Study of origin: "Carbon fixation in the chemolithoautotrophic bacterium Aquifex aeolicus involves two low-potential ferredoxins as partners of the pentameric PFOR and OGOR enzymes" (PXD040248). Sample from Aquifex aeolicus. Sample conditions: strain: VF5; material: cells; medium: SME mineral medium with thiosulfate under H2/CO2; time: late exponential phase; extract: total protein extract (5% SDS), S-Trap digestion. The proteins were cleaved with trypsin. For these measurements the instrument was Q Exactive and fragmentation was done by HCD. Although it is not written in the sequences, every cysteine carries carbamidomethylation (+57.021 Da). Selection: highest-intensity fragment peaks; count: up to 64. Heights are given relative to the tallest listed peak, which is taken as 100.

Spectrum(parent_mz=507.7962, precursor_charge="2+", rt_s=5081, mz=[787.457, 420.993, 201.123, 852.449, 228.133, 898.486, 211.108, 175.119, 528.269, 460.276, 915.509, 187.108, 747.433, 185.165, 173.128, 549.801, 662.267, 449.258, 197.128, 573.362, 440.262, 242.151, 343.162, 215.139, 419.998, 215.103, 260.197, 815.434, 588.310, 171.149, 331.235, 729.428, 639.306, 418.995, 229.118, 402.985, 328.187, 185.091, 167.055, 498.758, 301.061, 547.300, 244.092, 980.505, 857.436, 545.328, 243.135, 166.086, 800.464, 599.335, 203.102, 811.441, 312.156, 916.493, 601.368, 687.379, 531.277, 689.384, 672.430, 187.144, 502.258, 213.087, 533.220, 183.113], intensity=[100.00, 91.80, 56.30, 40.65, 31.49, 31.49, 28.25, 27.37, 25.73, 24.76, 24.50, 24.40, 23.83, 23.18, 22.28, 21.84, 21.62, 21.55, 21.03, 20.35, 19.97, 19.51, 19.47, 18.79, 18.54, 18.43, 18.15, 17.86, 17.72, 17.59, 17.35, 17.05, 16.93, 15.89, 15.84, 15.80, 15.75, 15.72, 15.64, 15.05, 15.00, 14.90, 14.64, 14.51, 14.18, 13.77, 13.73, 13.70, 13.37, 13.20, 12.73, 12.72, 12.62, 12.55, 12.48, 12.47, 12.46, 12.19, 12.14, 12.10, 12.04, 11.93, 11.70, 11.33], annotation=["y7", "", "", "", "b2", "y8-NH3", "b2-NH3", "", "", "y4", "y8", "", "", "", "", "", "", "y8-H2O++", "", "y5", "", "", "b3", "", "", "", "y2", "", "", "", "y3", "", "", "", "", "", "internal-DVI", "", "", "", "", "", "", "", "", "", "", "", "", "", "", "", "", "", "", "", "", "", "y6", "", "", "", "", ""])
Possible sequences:
1. VQDVIEALK (99%)
PTMs: none
Molecular formula: C45H79N11O15
Mass error: +2.1 ppm
Share of listed intensity explained: 27%
Organism: Aquifex aeolicus
Neutral mass: 1013.578 Da
Termini: one end was not made by the enzyme